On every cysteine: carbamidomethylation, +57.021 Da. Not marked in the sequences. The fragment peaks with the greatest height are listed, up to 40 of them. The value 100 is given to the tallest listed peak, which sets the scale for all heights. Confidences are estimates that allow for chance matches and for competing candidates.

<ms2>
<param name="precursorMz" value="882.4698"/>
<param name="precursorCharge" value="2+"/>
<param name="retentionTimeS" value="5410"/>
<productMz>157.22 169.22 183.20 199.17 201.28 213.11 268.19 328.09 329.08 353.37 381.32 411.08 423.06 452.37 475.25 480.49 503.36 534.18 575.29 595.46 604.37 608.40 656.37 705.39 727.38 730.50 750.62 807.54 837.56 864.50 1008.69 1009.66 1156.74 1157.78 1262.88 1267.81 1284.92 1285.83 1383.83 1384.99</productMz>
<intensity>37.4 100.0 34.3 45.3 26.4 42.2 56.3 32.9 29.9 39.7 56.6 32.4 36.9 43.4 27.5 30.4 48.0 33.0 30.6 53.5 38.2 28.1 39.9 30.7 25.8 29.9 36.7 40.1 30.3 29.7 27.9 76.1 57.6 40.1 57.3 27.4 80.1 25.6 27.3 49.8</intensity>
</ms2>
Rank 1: APVIVQFSN[Deamidated]GGASFIAGK (90%)
Modifications: deamidation on N9
Molecular formula: C81H126N20O24
Monoisotopic mass: 1762.9254 Da
Labelled peaks: b2+ at 169.22, b3+ at 268.19, b4+ at 381.32, b5+ at 480.49, b6+ at 608.40, a7+ at 727.38, y8+ at 750.62, y9+ at 807.54, y11+ at 1009.66, y12+ at 1156.74, y12+ M+1 at 1157.78, y13-NH3+ at 1267.81, y13+ at 1284.92, y13+ M+1 at 1285.83, y14+ at 1383.83

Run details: Protease used: trypsin. Fragmented using HCD. Fragment m/z values are accurate only to about 0.5.